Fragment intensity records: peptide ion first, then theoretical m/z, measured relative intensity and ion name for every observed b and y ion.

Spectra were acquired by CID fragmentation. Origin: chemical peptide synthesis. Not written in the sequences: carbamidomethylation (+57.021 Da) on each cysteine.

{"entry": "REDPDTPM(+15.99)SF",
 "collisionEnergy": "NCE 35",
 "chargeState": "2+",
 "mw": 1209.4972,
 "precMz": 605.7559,
 "peak_list": [
  {"mass": 253.118, "height": 100, "ion": "y2"},
  {"mass": 286.151, "height": 10, "ion": "b2"},
  {"mass": 400.154, "height": 20, "ion": "y3"},
  {"mass": 401.178, "height": 180, "ion": "b3"},
  {"mass": 479.700, "height": 130, "ion": "b8^2"},
  {"mass": 497.206, "height": 919, "ion": "y4"},
  {"mass": 498.231, "height": 160, "ion": "b4"},
  {"mass": 523.216, "height": 280, "ion": "b9^2"},
  {"mass": 598.254, "height": 40, "ion": "y5"},
  {"mass": 613.258, "height": 90, "ion": "b5"},
  {"mass": 713.281, "height": 10, "ion": "y6"},
  {"mass": 714.305, "height": 999, "ion": "b6"},
  {"mass": 810.334, "height": 80, "ion": "y7"},
  {"mass": 811.358, "height": 30, "ion": "b7"},
  {"mass": 925.361, "height": 10, "ion": "y8"},
  {"mass": 958.393, "height": 190, "ion": "b8"},
  {"mass": 1045.426, "height": 50, "ion": "b9"}
]}

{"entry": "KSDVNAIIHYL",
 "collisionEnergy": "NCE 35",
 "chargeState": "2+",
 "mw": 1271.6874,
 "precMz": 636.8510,
 "peak_list": [
  {"mass": 216.134, "height": 10, "ion": "b2"},
  {"mass": 295.165, "height": 100, "ion": "y2"},
  {"mass": 331.161, "height": 30, "ion": "b3"},
  {"mass": 430.230, "height": 20, "ion": "b4"},
  {"mass": 432.224, "height": 170, "ion": "y3"},
  {"mass": 471.774, "height": 20, "ion": "y8^2"},
  {"mass": 489.772, "height": 879, "ion": "b9^2"},
  {"mass": 529.287, "height": 20, "ion": "y9^2"},
  {"mass": 544.273, "height": 50, "ion": "b5"},
  {"mass": 545.308, "height": 120, "ion": "y4"},
  {"mass": 571.304, "height": 999, "ion": "b10^2"},
  {"mass": 572.803, "height": 50, "ion": "y10^2"},
  {"mass": 615.310, "height": 70, "ion": "b6"},
  {"mass": 658.392, "height": 50, "ion": "y5"},
  {"mass": 728.394, "height": 110, "ion": "b7"},
  {"mass": 729.429, "height": 60, "ion": "y6"},
  {"mass": 841.478, "height": 400, "ion": "b8"},
  {"mass": 843.472, "height": 80, "ion": "y7"},
  {"mass": 942.541, "height": 50, "ion": "y8"},
  {"mass": 978.537, "height": 240, "ion": "b9"},
  {"mass": 1057.568, "height": 40, "ion": "y9"},
  {"mass": 1141.600, "height": 20, "ion": "b10"},
  {"mass": 1144.600, "height": 140, "ion": "y10"}
]}

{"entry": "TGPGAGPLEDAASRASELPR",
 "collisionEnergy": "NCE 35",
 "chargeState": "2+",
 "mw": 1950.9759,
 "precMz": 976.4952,
 "peak_list": [
  {"mass": 384.188, "height": 30, "ion": "b5"},
  {"mass": 385.256, "height": 270, "ion": "y3"},
  {"mass": 514.298, "height": 30, "ion": "y4"},
  {"mass": 529.291, "height": 260, "ion": "y10^2"},
  {"mass": 538.262, "height": 20, "ion": "b7"},
  {"mass": 586.805, "height": 100, "ion": "y11^2"},
  {"mass": 601.330, "height": 70, "ion": "y5"},
  {"mass": 640.815, "height": 30, "ion": "b14^2"},
  {"mass": 651.346, "height": 40, "ion": "b8"},
  {"mass": 672.367, "height": 150, "ion": "y6"},
  {"mass": 756.394, "height": 140, "ion": "y14^2"},
  {"mass": 780.389, "height": 40, "ion": "b9"},
  {"mass": 784.371, "height": 100, "ion": "b17^2"},
  {"mass": 820.424, "height": 60, "ion": "y16^2"},
  {"mass": 828.469, "height": 30, "ion": "y7"},
  {"mass": 840.913, "height": 30, "ion": "b18^2"},
  {"mass": 848.934, "height": 50, "ion": "y17^2"},
  {"mass": 889.439, "height": 150, "ion": "b19^2"},
  {"mass": 895.416, "height": 300, "ion": "b10"},
  {"mass": 897.461, "height": 320, "ion": "y18^2"},
  {"mass": 915.501, "height": 40, "ion": "y8"},
  {"mass": 925.971, "height": 40, "ion": "y19^2"},
  {"mass": 986.538, "height": 20, "ion": "y9"},
  {"mass": 1057.575, "height": 999, "ion": "y10"},
  {"mass": 1172.602, "height": 140, "ion": "y11"},
  {"mass": 1280.623, "height": 80, "ion": "b14"},
  {"mass": 1301.644, "height": 10, "ion": "y12"},
  {"mass": 1351.660, "height": 30, "ion": "b15"},
  {"mass": 1438.692, "height": 30, "ion": "b16"},
  {"mass": 1567.735, "height": 330, "ion": "b17"},
  {"mass": 1568.803, "height": 190, "ion": "y15"},
  {"mass": 1680.819, "height": 100, "ion": "b18"},
  {"mass": 1777.871, "height": 40, "ion": "b19"}
]}